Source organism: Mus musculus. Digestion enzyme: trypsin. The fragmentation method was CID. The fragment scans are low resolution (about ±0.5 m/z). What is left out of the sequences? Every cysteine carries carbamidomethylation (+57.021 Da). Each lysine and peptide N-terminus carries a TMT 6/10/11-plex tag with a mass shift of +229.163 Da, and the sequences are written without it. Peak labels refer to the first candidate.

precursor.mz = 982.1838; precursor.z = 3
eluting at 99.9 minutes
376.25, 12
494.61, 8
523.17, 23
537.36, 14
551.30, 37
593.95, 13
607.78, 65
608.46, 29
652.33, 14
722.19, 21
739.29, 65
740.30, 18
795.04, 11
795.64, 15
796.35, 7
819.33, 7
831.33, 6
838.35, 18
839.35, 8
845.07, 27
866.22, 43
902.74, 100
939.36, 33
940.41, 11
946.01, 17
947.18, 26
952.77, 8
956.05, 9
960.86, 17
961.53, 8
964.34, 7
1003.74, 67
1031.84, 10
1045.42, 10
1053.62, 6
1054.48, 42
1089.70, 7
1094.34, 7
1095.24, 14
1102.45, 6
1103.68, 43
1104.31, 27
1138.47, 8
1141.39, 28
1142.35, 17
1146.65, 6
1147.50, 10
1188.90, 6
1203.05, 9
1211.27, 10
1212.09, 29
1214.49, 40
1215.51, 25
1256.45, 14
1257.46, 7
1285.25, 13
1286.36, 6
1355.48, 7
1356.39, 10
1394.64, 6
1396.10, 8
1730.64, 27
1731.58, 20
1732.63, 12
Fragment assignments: 376.25 -> y1 +K; 523.17 -> y2 +F; 652.33 -> y3 +E; 739.29 -> y4 +S; 838.35 -> y5 +V; 939.36 -> y6 +T; 1054.48 -> y7 +D; 1141.39 -> y8 +S; 1256.45 -> y9 +D; 1355.48 -> y10 +V; 1730.64 -> y13 +PMF; 866.22 -> y13^2; 494.61 -> b6^2; 551.30 -> b7^2 +L; 1214.49 -> b8 +I; 607.78 -> b8^2; 795.64 -> b11^2 +PMF; 845.07 -> b12^2 +V; 902.74 -> b13^2 +D; 946.01 -> b14^2 +S; 1003.74 -> b15^2 +D; 1103.68 -> b17^2 +TV; 1147.50 -> b18^2 +S; 1212.09 -> b19^2 +E; 1285.25 -> b20^2 +F; 1094.34 -> b17-H2O^2; 722.19 -> y4-NH3 or b10^2; 1045.42 -> b16-NH3^2 or b16-H2O^2; 1138.47 -> b18-NH3^2 or b18-H2O^2; 1203.05 -> b19-NH3^2 or b19-H2O^2; 740.30 -> y4+i; 839.35 -> y5+i; 940.41 -> y6+i; 1142.35 -> y8+i; 1215.51 -> b8+i; 1257.46 -> y9+i; 1731.58 -> y13+i
Proposed peptide: RFPTCPLIPMFVDSDTVSEFK [0.99]
Formula: C129[13C]8H212N28[15N]2O37S2
Monoisotopic mass: 2943.5280 Da
Precursor mass error: +0.5 ppm
Share of listed intensity explained: 76%
Bonds covered: 13 of 20
Order not shown by the fragments: R1-P6, P9-F11